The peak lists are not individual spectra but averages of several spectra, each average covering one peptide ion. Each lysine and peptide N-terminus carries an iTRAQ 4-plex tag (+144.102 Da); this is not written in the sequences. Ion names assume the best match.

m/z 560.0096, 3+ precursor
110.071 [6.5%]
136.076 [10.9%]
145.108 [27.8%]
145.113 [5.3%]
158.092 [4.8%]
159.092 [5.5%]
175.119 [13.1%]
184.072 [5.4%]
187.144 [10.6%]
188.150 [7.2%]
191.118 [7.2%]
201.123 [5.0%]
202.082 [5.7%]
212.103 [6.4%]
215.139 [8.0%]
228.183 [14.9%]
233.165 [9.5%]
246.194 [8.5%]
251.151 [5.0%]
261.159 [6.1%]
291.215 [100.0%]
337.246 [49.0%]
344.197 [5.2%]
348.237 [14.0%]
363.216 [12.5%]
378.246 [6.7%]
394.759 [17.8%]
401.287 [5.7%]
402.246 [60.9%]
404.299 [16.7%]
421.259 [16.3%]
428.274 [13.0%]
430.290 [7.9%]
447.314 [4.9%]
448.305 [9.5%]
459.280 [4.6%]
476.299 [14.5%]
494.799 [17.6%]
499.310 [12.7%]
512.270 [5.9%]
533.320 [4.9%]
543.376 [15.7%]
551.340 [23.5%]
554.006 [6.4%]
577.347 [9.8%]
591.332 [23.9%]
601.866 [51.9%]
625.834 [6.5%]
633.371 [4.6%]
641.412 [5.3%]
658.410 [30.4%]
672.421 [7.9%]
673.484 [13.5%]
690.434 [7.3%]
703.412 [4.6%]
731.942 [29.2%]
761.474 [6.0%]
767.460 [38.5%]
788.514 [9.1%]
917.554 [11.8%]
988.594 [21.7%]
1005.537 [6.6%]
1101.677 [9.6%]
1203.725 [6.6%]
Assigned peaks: 145.108 = whole tag, 187.144 = internal-LT-CO, 188.150 = a1, 215.139 = internal-LT, 233.165 = internal-FL-CO, 261.159 = internal-FL, 291.215 = y1, 337.246 = y4^2, 363.216 = b2, 394.759 = y5^2, 430.290 = y2-NH3, 447.314 = y2, 448.305 = a3, 459.280 = y6^2, 476.299 = b3, 494.799 = y7^2, 543.376 = y3-NH3, 551.340 = y8^2, 554.006 = precursor-H2O^3, 577.347 = b4, 601.866 = y9^2, 658.410 = y10^2, 672.421 = b5-H2O, 673.484 = y4, 690.434 = b5, 731.942 = y11^2, 761.474 = b6, 788.514 = y5, 917.554 = y6, 988.594 = y7, 1005.537 = b8, 1101.677 = y8
Candidate sequences:
#1 AFLTLAEDILRK | 0.99
Chemical formula: C72[13C]6H132N18[15N]2O20; Calculated monoisotopic mass: 1677.0069 Da; Matched intensity: 61%

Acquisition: Sampled organism(s): Plasmodium falciparum. These are HCD spectra.